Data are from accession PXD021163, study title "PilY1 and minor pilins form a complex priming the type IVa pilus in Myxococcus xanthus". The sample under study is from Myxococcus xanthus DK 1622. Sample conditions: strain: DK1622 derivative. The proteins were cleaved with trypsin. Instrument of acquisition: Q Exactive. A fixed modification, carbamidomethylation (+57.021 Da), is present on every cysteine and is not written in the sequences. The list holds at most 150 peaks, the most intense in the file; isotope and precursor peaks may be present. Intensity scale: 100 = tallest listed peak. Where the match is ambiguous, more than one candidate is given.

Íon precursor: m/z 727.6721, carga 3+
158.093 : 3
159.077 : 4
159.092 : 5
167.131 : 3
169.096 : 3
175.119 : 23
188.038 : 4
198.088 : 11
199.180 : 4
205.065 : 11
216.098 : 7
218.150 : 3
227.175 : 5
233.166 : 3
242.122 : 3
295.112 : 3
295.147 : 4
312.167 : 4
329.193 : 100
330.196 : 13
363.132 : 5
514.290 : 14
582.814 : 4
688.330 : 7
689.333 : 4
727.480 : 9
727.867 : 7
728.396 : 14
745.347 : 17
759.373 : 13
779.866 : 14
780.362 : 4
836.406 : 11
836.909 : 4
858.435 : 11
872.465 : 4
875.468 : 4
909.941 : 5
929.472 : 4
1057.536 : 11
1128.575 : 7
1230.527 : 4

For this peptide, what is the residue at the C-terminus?
Arginine, written R.

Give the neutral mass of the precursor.
2179.994 Da, obtained as 3 × (m/z − 1.00728).

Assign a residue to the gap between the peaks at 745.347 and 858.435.
Spacing 113.088 -> leucine or isoleucine (L/I), residue mass 113.084.

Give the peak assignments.
175.119 is y1 +R, 329.193 is y3 +PG, 745.347 is y7, 858.435 is y8 +L, 929.472 is y9 +A, 779.866 is y14^2+, 836.406 is y15^2+ +L, 909.941 is y16^2+ +F, 159.077 is b2 +AS, 216.098 is b3 +G, 363.132 is b4 +M[Oxidation], 158.093 is y1-17, 312.167 is y3-17, 198.088 is b3-18, 205.065 is int. GM[Oxidation], 295.112 is int. M[Oxidation]F, 330.196 is y3 iso1, 780.362 is y14^2+ iso1, 836.909 is y15^2+ iso1

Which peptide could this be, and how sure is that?
ASGM[Oxidation]FLYNTNHALTAEDPGR [0.99]

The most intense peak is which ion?
The peak at m/z 329.193 is assigned to y3, which represents the last 3 residues (PGR), charge 1+.